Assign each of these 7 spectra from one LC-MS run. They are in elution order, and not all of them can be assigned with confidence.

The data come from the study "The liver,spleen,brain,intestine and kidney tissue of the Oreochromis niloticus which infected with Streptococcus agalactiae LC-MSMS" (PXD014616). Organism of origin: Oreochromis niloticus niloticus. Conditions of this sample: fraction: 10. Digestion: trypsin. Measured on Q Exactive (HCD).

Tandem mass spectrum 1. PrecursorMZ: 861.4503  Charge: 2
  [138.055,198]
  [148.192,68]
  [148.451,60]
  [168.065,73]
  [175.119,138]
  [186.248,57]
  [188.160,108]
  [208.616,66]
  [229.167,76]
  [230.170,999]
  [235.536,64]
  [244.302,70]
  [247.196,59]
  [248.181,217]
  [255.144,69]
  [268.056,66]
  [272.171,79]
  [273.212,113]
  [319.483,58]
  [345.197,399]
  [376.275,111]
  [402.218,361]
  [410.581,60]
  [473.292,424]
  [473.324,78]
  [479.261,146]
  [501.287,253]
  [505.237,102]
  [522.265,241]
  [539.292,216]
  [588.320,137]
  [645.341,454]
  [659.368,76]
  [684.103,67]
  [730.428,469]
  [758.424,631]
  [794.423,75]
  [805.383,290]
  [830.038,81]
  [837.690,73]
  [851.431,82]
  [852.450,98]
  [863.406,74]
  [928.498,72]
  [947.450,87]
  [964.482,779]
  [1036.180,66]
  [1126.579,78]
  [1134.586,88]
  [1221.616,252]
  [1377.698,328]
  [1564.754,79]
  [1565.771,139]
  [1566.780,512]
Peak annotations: 175.119 y1 | 272.171 y2 | 539.292 y5 | 794.423 y8 | 851.431 y9 | 964.482 y10 | 1134.586 y12 | 1221.616 y13 | 1377.698 y15 | 345.197 b1 | 402.218 b2 | 501.287 b3 | 588.320 b4 | 645.341 b5 | 758.424 b6 | 928.498 b8 | 1126.579 b10 | 255.144 y2-NH3 | 522.265 y5-NH3 | 947.450 y10-NH3 | 473.292 a3 | 730.428 a6 | 852.450 precursor-H2O^2+ | 230.170 intact tag
Putative peptide: (+229.16)-DGVSGLP(+15.99)GPTGPP(+15.99)GPR 70%; something unlisted 30%

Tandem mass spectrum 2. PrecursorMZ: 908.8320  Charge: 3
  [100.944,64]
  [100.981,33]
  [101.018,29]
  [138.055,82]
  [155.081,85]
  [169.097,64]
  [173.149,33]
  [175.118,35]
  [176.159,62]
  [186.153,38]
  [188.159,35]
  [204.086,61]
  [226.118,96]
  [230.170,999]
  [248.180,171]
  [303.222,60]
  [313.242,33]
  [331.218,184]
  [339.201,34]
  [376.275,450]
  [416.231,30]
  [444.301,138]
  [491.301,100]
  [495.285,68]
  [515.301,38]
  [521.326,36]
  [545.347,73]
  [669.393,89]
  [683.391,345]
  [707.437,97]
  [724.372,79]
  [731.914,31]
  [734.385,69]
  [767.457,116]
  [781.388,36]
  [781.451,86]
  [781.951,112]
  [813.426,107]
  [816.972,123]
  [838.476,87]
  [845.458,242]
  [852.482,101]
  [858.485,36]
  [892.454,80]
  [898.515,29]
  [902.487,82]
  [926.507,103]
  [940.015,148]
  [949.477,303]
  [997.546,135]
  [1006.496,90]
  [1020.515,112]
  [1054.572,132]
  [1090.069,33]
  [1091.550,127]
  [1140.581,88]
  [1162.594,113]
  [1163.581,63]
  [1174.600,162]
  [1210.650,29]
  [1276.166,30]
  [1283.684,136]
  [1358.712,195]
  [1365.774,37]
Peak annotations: 376.275 y1 | 491.301 y2 | 734.385 y5 | 892.454 y7 | 949.477 y8 | 1020.515 y9 | 1091.550 y10 | 1162.594 y11 | 1358.712 y13 | 858.485 y14^2+ | 940.015 y15^2+ | 1090.069 y18^2+ | 1140.581 y19^2+ | 331.218 b1 | 444.301 b2 | 545.347 b3 | 845.458 b6 | 1365.774 b8 | 683.391 b8^2+ | 731.914 b9^2+ | 781.451 b10^2+ | 816.972 b11^2+ | 852.482 b12^2+ | 1174.600 b20^2+ | 303.222 a1 | 902.487 precursor-H2O^3+ | 339.201 int. PVAA | 521.326 int. YK(+229.16) | 230.170 intact tag | 781.951 b10^2+ 13C
Putative peptide: (+229.16)-TLTGQDYK(+229.16)PVAAAGGTGGEDK(+229.16) picked at isotope +1 99%
PTMs: a TMT 6/10/11-plex tag on the N-terminus, a TMT 6/10/11-plex tag on K8 and a TMT 6/10/11-plex tag on K21
Intensity explained: 66%

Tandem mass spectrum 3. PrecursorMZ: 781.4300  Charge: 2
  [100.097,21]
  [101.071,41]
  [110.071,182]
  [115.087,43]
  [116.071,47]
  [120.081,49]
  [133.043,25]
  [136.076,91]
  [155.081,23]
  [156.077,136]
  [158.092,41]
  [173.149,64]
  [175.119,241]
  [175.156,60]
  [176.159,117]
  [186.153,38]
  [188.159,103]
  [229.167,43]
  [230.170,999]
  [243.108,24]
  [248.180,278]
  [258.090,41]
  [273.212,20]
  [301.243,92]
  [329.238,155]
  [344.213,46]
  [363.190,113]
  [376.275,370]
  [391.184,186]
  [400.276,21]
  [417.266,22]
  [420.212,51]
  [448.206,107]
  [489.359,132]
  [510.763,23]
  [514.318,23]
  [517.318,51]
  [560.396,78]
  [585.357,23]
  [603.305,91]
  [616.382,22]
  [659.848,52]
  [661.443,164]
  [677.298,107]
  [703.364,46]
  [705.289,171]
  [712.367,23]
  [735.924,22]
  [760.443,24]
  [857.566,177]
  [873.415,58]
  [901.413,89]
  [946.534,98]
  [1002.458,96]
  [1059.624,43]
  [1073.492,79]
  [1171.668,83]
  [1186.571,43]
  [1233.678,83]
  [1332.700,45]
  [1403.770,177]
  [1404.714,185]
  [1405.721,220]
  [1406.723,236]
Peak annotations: 376.275 y1 | 489.359 y2 | 560.396 y3 | 661.443 y4 | 857.566 y6 | 1171.668 y9 | 133.043 immonium C(cam) | 230.170 intact tag
Putative peptide: (+229.16)-C(+57.02)GPC(+57.02)PVTAIK(+229.16) picked at isotope +1 90%
PTMs: a TMT 6/10/11-plex tag on the N-terminus, carbamidomethylation on C1, carbamidomethylation on C4 and a TMT 6/10/11-plex tag on K10
Intensity explained: 30%

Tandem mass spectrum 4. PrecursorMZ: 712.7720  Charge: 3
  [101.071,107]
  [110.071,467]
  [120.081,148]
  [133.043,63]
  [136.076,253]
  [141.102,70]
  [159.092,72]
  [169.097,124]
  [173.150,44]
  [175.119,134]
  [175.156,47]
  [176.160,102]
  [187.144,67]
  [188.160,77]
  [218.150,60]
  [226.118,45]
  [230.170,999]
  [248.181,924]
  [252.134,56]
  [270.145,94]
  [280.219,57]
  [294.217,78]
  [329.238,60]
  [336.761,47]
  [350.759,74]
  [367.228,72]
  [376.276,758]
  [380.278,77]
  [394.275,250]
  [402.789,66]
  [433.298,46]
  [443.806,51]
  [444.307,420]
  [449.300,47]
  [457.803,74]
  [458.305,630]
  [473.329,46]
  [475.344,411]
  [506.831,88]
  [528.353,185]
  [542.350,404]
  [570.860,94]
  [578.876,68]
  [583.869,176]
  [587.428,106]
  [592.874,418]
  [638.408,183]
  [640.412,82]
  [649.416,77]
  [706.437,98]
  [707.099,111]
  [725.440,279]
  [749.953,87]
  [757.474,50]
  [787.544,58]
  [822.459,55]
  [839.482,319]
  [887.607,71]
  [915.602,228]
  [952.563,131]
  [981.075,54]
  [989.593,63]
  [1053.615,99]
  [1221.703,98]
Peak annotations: 376.276 y1 | 475.344 y2 | 638.408 y3 | 725.440 y4 | 839.482 y5 | 952.563 y6 | 1053.615 y7 | 1221.703 y9 | 587.428 b1 | 294.217 b1^2+ | 350.759 b2^2+ | 787.544 b3 | 394.275 b3^2+ | 915.602 b4 | 458.305 b4^2+ | 506.831 b5^2+ | 542.350 b6^2+ | 592.874 b7^2+ | 649.416 b8^2+ | 706.437 b9^2+ | 749.953 b10^2+ | 822.459 y5-NH3 | 449.300 b4-H2O^2+ | 583.869 b7-H2O^2+ | 640.412 b8-H2O^2+ | 887.607 a4 | 707.099 precursor-NH3^3+ | 141.102 int. PA-CO | 169.097 int. PA | 226.118 int. QP | 252.134 int. PAT-H2O | 270.145 int. PAT | 101.071 immonium Q | 136.076 immonium Y | 230.170 intact tag
Putative peptide: (+229.16)-K(+229.16)LSQPATLNSYVK(+229.16) 99%
PTMs: a TMT 6/10/11-plex tag on the N-terminus, a TMT 6/10/11-plex tag on K1 and a TMT 6/10/11-plex tag on K13
Precursor error: +0.9 ppm
Intensity explained: 66%

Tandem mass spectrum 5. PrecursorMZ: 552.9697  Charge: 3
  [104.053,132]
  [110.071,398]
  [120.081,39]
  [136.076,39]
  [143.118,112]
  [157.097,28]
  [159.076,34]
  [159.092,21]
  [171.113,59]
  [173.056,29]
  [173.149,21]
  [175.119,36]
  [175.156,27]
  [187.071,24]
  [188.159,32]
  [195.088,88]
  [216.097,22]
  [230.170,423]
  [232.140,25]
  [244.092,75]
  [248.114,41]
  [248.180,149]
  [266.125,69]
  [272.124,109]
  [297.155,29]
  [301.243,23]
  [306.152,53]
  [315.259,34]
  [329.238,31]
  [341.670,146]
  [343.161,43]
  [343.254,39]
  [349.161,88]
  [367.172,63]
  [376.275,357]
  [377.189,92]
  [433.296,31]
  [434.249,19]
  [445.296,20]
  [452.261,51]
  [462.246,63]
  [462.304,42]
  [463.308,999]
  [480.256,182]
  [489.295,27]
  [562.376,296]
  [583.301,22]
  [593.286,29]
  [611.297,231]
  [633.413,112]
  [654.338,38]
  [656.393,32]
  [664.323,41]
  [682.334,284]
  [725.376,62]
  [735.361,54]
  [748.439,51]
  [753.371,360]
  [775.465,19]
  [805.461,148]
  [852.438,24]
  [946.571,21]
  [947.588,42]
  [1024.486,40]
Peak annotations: 376.275 y1 | 463.308 y2 | 562.376 y3 | 633.413 y4 | 748.439 y5 | 805.461 y6 | 195.088 b2 | 266.125 b3 | 367.172 b4 | 480.256 b5 | 611.297 b6 | 306.152 b6^2+ | 682.334 b7 | 341.670 b7^2+ | 753.371 b8 | 377.189 b8^2+ | 852.438 b9 | 1024.486 b11 | 445.296 y2-H2O | 248.114 b3-H2O | 349.161 b4-H2O | 462.246 b5-H2O | 593.286 b6-H2O | 664.323 b7-H2O | 735.361 b8-H2O | 452.261 a5 | 583.301 a6 | 654.338 a7 | 725.376 a8 | 143.118 int. AV-CO | 157.097 int. VG | 159.076 int. DA-CO | 171.113 int. AV | 173.056 int. GD | 187.071 int. DA | 244.092 int. GDA | 272.124 int. VGD | 343.161 int. AVGD | 104.053 immonium M | 110.071 immonium H | 230.170 intact tag
Putative peptide: HGATIMAAVGDAVSK(+229.16) 99%
PTMs: a TMT 6/10/11-plex tag on K15
Precursor error: +0.3 ppm
Intensity explained: 87%

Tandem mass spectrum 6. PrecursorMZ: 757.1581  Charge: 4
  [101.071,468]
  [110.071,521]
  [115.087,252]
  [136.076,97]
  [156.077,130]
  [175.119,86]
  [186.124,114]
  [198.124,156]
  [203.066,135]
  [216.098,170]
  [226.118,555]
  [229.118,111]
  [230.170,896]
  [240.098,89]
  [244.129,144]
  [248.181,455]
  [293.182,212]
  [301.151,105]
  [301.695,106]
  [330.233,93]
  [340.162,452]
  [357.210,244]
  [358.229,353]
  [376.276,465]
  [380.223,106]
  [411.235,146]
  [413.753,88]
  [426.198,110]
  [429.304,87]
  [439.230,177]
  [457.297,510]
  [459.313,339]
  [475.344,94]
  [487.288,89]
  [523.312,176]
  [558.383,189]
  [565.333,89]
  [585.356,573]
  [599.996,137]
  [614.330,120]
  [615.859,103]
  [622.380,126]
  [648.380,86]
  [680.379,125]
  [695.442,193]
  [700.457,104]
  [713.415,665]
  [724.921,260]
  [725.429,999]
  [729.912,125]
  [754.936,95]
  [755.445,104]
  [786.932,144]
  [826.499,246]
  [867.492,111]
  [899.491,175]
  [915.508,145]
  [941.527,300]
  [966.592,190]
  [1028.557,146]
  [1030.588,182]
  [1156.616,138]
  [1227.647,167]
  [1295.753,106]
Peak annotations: 376.276 y1 | 523.312 y2 | 622.380 y3 | 380.223 y4^2+ | 487.288 y6^2+ | 1030.588 y7 | 565.333 y8^2+ | 615.859 y9^2+ | 680.379 y10^2+ | 729.912 y11^2+ | 786.932 y12^2+ | 899.491 y14^2+ | 599.996 y14^3+ | 358.229 b1 | 457.297 b2 | 585.356 b3 | 713.415 b4 | 826.499 b5 | 941.527 b6 | 1028.557 b7 | 1156.616 b8 | 1227.647 b9 | 459.313 y2-CH4SO | 558.383 y3-CH4SO | 695.442 y4-CH4SO | 966.592 y7-CH4SO | 1295.753 y10-CH4SO | 648.380 y10-CH4SO^2+ | 754.936 y12-CH4SO^2+ | 867.492 y14-CH4SO^2+ | 330.233 a1 | 429.304 a2 | 198.124 int. PQ-CO | 203.066 int. DS | 216.098 int. SQ | 226.118 int. PQ | 229.118 int. LD | 340.162 int. PQN | 439.230 int. PQNV | 101.071 immonium Q | 110.071 immonium H | 230.170 intact tag
Putative peptide: (+229.16)-QVQQLDSQAPQNVETVGTLHVM(+15.99)K(+229.16) picked at isotope +1 98%
PTMs: a TMT 6/10/11-plex tag on the N-terminus, oxidation on M22 and a TMT 6/10/11-plex tag on K23
Intensity explained: 71%

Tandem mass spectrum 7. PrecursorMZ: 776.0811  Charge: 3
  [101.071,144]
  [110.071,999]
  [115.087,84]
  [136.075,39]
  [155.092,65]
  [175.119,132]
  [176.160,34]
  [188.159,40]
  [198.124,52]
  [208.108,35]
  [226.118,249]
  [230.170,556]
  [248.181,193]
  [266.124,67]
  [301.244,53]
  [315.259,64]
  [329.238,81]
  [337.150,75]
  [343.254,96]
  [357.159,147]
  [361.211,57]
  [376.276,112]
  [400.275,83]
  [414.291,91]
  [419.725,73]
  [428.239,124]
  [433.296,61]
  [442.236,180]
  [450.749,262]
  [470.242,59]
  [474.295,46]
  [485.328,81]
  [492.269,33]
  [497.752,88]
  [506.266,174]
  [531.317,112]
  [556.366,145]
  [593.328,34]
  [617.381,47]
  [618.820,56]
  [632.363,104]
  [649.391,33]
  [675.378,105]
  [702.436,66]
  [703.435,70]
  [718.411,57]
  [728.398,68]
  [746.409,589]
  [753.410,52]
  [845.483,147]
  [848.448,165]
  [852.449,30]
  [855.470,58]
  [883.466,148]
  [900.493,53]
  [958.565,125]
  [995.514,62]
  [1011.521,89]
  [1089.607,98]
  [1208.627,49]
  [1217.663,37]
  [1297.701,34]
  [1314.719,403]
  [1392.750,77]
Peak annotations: 175.119 y1 | 675.378 y7 | 845.483 y9 | 958.565 y10 | 1089.607 y11 | 1217.663 y12 | 1314.719 y13 | 329.238 b1 | 400.275 b2 | 531.317 b3 | 632.363 b4 | 746.409 b5 | 883.466 b6 | 442.236 b6^2+ | 1011.521 b7 | 506.266 b7^2+ | 618.820 b9^2+ | 1297.701 y13-NH3 | 728.398 b5-H2O | 497.752 b7-NH3^2+ | 301.244 a1 | 718.411 a5 | 855.470 a6 | 198.124 int. QP-CO | 226.118 int. QP | 266.124 int. HQ | 357.159 int. PQM | 470.242 int. PQML | 101.071 immonium Q | 110.071 immonium H | 230.170 intact tag
Putative peptide: (+229.16)-VAMTNHQPQMLVAGATSIAR picked at isotope +1 99%
PTMs: a TMT 6/10/11-plex tag on the N-terminus
Intensity explained: 68%